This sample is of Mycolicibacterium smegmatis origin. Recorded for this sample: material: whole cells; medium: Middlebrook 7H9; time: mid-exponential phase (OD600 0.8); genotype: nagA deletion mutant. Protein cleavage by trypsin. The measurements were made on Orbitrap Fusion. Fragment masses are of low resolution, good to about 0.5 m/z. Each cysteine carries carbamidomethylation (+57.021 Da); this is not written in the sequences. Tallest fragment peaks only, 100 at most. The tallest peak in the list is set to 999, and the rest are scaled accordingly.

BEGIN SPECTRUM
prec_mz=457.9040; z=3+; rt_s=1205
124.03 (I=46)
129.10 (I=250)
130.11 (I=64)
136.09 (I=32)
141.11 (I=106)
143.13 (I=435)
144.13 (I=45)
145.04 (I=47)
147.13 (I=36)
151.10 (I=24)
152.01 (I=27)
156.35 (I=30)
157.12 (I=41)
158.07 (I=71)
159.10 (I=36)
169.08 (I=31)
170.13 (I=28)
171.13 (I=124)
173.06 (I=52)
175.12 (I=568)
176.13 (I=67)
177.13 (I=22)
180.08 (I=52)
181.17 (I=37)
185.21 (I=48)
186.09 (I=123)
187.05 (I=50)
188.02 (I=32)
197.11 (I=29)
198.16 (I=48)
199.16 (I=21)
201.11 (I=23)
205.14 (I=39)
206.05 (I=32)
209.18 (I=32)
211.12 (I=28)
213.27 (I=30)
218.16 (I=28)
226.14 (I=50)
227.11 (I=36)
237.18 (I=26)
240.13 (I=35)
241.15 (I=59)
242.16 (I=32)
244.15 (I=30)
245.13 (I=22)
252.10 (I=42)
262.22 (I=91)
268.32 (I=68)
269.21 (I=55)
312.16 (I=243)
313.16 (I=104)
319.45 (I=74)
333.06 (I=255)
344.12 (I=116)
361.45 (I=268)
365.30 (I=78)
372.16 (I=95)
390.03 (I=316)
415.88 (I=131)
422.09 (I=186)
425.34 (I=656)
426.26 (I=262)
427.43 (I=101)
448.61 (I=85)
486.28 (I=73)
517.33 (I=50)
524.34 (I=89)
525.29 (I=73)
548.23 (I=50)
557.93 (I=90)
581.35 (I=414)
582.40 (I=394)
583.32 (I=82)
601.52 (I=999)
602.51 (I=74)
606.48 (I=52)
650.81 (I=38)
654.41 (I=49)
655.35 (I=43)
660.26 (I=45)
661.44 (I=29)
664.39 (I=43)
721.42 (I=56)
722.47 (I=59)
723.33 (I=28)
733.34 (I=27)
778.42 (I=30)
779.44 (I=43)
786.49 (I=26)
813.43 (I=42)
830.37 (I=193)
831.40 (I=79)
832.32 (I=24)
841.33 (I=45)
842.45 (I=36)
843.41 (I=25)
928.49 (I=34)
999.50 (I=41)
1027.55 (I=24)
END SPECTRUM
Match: AVSGARPGEGESVR, 98%
Modified residues: none; Chemical formula: C55H94N20O21; Monoisotopic mass: 1370.6902 Da; Precursor mass error: -0.1 ppm; Matched intensity: 33%; Protein's organism: Mycolicibacterium smegmatis; Precursor neutral mass: 1370.690 Da
Fragment ions: y1 (175.12), y3 (361.45), y7 (733.34), y8 (830.37), y8++ (415.88), y11++ (557.93), y11+++ (372.16), y12++ (601.52), b2 (171.13), y3-NH3 (344.12), b6-H2O (524.34), a2 (143.13), y8 M+1 (831.40)